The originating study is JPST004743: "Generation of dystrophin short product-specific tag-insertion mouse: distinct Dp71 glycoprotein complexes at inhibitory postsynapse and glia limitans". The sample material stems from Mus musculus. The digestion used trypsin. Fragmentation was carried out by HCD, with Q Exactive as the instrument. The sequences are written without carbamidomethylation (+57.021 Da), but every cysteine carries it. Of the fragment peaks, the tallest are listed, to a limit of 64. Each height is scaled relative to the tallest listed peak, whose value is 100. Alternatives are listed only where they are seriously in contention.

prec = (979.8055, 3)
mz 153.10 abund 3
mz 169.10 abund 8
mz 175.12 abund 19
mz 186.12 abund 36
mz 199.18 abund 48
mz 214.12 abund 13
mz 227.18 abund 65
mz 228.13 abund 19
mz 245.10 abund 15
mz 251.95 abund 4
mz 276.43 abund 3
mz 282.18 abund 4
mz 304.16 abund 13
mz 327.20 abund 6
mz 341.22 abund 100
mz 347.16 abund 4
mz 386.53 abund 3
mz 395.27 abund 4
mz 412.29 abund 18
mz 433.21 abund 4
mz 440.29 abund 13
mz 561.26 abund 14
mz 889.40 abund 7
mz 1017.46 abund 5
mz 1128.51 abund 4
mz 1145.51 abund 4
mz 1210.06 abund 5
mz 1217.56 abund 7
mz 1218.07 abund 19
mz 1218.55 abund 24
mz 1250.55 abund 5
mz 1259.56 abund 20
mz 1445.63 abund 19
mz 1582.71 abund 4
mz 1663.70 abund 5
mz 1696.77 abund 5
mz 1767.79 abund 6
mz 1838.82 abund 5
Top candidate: ILNVPM(+15.99)SSQLAANHWNQQQAEQEER
Assignment confidence: 0.99
Elemental formula: C123H193N39O43S
Theoretical neutral mass: 2936.3835 Da
Precursor error: +3.8 ppm
Bond coverage: 16 of 24
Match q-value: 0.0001
Source protein: Regulator of nonsense transcripts 2 (Upf2, A2AT37)
Precursor neutral mass: 2936.395 Da
Fragment ions:
m/z 175.12: y1
m/z 304.16: y2
m/z 433.21: y3
m/z 561.26: y4
m/z 889.40: y7
m/z 1017.46: y8
m/z 1145.51: y9
m/z 1259.56: y10
m/z 1445.63: y11
m/z 1582.71: y12
m/z 1696.77: y13
m/z 1767.79: y14
m/z 1838.82: y15
m/z 227.18: b2
m/z 341.22: b3
m/z 440.29: b4
m/z 1128.51: y9-NH3
m/z 199.18: a2
m/z 412.29: a4
m/z 186.12: int(NV-CO)
m/z 214.12: int(NV)
m/z 228.13: int(LN)
m/z 245.10: int(PM(+15.99))
m/z 327.20: int(LNV)